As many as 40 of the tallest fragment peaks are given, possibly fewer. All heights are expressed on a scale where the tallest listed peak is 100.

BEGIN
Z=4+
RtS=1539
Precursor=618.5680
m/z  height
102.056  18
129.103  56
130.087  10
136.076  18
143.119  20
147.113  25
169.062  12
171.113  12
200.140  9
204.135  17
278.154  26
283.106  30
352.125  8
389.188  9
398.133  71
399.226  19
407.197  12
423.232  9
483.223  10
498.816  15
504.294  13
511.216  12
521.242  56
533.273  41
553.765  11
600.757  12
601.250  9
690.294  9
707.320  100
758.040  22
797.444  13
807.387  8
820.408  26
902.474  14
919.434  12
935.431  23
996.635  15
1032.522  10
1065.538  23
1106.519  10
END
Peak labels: [(758.040, "y19(3+)"), (200.140, "b2 +AK"), (102.056, "Imm-E"), (136.076, "Imm-Y")]
Peptide: AKFSEYGKEISDEEAEELLKR
Match confidence: tentative
Looks chimeric with: EGNDLWNEMK (2+), giving y1 147.113, y2 278.154, y3 407.197, y4 521.242, y5 707.320, y6 820.408, y7 935.431

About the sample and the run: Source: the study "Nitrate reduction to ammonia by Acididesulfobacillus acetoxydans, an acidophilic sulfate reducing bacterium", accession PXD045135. Organism of origin: Acididesulfobacillus acetoxydans. Digestion protease: trypsin. The instrument was Orbitrap Exploris 480, and the fragmentation method was HCD.